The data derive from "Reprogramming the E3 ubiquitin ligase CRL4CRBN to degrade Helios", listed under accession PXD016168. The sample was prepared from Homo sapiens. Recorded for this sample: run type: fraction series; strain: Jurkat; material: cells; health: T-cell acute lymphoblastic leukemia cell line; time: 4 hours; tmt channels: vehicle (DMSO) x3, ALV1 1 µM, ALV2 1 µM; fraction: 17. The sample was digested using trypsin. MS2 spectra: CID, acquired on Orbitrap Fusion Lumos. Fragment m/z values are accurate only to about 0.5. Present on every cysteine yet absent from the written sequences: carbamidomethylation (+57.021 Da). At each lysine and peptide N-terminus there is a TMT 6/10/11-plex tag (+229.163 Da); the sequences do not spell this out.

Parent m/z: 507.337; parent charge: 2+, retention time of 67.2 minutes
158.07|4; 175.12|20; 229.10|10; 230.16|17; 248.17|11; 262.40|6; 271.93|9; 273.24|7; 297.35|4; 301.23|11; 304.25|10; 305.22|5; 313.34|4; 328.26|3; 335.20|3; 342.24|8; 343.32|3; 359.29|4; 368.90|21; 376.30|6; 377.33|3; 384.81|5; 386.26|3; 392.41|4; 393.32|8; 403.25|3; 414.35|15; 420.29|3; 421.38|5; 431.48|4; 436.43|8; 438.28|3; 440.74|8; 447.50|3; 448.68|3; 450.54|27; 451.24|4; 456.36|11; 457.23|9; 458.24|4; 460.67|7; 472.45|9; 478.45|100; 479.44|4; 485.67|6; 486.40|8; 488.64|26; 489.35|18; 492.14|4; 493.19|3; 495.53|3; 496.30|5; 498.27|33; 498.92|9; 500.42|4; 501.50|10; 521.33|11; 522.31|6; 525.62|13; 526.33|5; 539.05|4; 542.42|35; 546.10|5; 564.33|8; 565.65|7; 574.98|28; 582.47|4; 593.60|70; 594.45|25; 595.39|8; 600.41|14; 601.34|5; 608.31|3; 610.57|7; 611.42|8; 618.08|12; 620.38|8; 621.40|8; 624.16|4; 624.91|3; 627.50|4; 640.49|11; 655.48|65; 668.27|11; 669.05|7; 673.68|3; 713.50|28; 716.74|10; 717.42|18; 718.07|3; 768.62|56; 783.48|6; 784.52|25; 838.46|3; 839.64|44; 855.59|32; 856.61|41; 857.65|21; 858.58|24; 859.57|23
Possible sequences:
* ALQIIAR	possible, 45%
* AIQLIAR	possible, 45%
* ALQLLAR	unlikely, 5%
Fragment assignments, assuming the first:
175.12,y1
273.24,a1
301.23,b1
342.24,y3-NH3
359.29,y3
386.26,a2
414.35,b2
472.45,y4
498.27,prec-H2O^2
542.42,b3
600.41,y5
601.34,y5 13C
627.50,a4
655.48,b4
713.50,y6
768.62,b5
839.64,b6